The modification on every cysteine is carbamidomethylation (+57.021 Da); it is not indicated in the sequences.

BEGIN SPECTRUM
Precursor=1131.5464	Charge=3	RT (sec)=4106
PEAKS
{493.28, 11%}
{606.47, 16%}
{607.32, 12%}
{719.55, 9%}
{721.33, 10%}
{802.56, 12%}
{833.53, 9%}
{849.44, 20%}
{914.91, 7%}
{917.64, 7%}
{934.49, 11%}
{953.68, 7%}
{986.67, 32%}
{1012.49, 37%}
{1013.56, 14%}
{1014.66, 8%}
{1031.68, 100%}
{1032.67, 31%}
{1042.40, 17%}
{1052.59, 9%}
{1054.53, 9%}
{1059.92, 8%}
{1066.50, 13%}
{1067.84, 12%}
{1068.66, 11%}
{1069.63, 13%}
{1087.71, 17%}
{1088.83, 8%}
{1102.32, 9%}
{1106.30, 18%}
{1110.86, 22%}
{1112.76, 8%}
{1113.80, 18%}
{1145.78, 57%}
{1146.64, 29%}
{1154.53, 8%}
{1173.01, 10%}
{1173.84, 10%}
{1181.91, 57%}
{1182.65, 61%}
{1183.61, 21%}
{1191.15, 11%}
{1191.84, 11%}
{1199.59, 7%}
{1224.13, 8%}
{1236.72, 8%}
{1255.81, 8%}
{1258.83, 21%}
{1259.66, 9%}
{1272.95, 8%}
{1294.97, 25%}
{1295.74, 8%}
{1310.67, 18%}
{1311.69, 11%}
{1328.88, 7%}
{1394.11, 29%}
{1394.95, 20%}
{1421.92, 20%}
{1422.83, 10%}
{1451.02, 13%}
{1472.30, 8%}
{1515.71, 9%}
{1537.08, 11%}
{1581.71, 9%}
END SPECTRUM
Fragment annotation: y4 (493.28), y5 +I (606.47), y6 +L (719.55), y7 +N (833.53), y9 +PT (1031.68), y10 +N (1145.78), y11 +I (1258.83), y12 +Y (1421.92), y18²⁺ (1042.40), y19²⁺ +K (1106.30), y21²⁺ +GL (1191.15), y22²⁺ +Y (1272.95), y27²⁺ (1515.71), b7 (721.33), b8 +Q (849.44), b9 +Y (1012.49), b10 +G (1069.63), b11 +L (1182.65), b12 +K (1310.67), b18²⁺ (986.67), b21²⁺ +YIN (1181.91), b26²⁺ (1451.02), b28²⁺ +NF (1581.71), y8-NH3 (917.64), b10-NH3 (1052.59), y24²⁺ or b25²⁺ (1394.11), b9 13C (1013.56), y9 13C (1032.67), y10 13C (1146.64), b11 13C (1183.61), y11 13C (1259.66), b12 13C (1311.69), y12 13C (1422.83)
Leading candidate: (pyro)-QHDSGVNQYGLKPTNAYDYINPTNLINFGR (almost certain)
Theoretical neutral mass: 3391.6222 Da
Intensity explained: 68%
Bonds covered: 16 of 29
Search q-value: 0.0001
From protein: Uncharacterized protein (Tb10.70.6600, Q38C96)
Protein's organism: Trypanosoma brucei
Stretches of unproven order: Q1-D3, S4-N7, P13-D18, P22-T23, N27-F28, G29-R30

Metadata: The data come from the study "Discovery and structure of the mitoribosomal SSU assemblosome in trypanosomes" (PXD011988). The sample under study is from Trypanosoma brucei brucei TREU927. Proteins were proteolysed with trypsin. Instrument: LTQ Orbitrap Elite. Fragment tolerance: 0.5 m/z.